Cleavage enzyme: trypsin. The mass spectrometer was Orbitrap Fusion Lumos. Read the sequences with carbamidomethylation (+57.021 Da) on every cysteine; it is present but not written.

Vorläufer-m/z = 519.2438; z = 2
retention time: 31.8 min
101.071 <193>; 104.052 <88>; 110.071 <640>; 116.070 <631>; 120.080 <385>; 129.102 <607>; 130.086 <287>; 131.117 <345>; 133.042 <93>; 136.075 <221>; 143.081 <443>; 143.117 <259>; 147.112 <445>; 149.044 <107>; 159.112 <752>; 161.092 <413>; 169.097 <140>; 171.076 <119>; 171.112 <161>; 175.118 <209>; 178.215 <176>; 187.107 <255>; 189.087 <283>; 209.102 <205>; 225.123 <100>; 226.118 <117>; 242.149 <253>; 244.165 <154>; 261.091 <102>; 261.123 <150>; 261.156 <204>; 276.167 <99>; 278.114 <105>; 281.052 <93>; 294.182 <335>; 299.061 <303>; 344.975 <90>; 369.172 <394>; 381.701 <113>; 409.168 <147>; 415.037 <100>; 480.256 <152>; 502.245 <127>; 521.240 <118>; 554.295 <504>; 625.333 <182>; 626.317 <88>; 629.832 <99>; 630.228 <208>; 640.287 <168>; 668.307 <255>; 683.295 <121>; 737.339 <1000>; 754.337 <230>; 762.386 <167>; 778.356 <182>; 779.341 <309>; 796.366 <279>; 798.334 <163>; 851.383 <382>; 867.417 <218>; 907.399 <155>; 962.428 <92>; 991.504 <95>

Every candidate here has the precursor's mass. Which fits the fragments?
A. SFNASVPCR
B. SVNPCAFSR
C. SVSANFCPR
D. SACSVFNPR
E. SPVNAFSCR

B
Compare the matched b and y ions: 1 for A, 7 for B, 3 for C, 1 for D and 3 for E.

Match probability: 0.99
Matched peaks: 120.080 -> F immonium, 133.042 -> C(cam) immonium, 159.112 -> a2, 169.097 -> b2-H2O, 175.118 -> y1, 187.107 -> b2, 369.172 -> y6++, 480.256 -> y4, 640.287 -> y5, 737.339 -> y6, 851.383 -> y7